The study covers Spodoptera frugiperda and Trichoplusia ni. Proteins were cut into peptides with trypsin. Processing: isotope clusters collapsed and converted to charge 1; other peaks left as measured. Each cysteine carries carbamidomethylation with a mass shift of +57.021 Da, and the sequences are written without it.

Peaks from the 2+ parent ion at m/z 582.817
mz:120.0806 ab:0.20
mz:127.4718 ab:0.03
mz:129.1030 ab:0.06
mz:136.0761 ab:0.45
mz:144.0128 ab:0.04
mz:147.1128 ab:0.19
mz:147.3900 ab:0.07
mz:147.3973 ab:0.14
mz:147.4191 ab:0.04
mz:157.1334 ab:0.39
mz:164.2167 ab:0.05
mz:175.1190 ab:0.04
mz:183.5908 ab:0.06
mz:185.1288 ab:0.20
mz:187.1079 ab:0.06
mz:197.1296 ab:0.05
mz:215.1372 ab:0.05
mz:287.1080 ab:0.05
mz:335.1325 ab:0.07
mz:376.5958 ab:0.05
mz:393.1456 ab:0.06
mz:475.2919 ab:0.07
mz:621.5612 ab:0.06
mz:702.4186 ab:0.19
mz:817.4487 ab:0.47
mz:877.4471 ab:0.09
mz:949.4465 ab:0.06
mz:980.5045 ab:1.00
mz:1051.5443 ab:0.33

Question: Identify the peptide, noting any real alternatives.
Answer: LAYDNLNTLK 99%

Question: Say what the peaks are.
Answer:
129.10 y(1)-H2O
136.08 imm. Y
147.11 y(1)
157.13 a(2)
185.13 b(2)
197.13 TL-H2O internal
215.14 TL internal
475.29 y(4)
702.42 y(6)
817.45 y(7)
980.50 y(8)
1051.54 y(9)

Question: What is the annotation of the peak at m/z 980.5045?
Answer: The peak at m/z 980.5045 comes from y(8), that is, the last 8 residues (YDNLNTLK), charge 1+.

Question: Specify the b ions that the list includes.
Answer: b2.

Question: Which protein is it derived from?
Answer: Acyl-coenzyme A oxidase (LOC118266995, A0A9R0D186, Spodoptera frugiperda), residues 43 to 52 (not unique: other genes encoding it, 1).